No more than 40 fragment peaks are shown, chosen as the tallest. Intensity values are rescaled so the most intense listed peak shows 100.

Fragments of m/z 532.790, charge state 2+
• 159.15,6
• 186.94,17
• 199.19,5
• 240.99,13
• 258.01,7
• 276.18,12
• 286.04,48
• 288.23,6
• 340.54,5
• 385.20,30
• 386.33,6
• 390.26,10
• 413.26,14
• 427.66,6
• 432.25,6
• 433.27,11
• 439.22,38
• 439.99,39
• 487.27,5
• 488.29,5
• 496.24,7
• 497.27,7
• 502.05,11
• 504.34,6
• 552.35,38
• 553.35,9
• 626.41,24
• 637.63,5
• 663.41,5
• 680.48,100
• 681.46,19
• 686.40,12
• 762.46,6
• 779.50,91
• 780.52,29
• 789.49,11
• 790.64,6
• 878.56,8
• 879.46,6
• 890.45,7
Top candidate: DAVVQLYTR
Reliability: 0.99
Alternatives: none
Calculated monoisotopic mass: 1063.5662 Da
Intensity explained: 82%
Bonds covered: 7 of 8
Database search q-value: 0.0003
Observed mass: 1063.565 Da
Peak labels:
ion	m/z
a(2)	159.15
b(2)	186.94
y(2)	276.18
b(3)	286.04
b(4)	385.20
b(4) M+1	386.33
y(6)++	390.26
y(3)	439.22
y(7)++	439.99
b(5)-NH3	496.24
y(4)	552.35
y(4) M+1	553.35
b(6)	626.41
y(5)-NH3	663.41
y(5)	680.48
y(5) M+1	681.46
y(6)-NH3	762.46
y(6)	779.50
y(6) M+1	780.52
b(7)	789.49
b(7) M+1	790.64
y(7)	878.56
y(7) M+1	879.46
b(8)	890.45

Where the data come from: Species in the dataset: Triticum aestivum and [Pennisetum] glaucum subsp. monodii. Sample conditions: extract: total protein, SDS-PAGE pre-fractionated, in-gel tryptic digest. The digest was prepared with trypsin. Instrument = LTQ Orbitrap Elite; fragmentation = CID. Fragment m/z values are accurate only to about 0.5.